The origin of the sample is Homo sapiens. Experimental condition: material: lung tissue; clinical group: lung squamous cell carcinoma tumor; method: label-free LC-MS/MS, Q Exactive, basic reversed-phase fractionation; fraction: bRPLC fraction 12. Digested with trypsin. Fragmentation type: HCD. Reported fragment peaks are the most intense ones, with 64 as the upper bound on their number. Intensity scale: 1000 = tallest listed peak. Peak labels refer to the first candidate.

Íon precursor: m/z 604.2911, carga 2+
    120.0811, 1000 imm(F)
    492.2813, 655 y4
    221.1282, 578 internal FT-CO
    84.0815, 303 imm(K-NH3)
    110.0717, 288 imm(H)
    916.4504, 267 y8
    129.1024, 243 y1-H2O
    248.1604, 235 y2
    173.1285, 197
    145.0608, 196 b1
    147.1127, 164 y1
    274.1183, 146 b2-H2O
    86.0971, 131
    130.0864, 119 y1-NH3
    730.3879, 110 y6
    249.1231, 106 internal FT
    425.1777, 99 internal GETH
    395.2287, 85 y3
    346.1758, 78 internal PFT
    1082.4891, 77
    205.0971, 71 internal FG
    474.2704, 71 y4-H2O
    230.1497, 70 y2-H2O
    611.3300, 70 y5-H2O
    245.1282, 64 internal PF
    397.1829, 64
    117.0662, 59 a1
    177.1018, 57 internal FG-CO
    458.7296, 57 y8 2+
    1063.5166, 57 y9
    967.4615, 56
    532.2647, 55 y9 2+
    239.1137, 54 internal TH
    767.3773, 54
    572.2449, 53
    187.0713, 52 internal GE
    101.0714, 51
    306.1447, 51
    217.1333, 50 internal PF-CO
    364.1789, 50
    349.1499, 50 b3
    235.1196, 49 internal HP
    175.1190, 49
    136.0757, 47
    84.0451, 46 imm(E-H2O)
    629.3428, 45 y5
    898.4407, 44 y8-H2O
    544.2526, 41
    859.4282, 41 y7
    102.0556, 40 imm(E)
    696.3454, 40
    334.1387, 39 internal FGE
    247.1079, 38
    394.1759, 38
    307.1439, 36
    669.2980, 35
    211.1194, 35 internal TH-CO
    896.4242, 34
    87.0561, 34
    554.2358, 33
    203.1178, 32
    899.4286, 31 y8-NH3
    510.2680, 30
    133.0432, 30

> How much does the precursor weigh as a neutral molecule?
1206.568 Da, the result of (m/z minus 1.00728) times 2.

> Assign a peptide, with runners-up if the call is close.
* [Carbamyl]-TFGETHPFTK - 0.99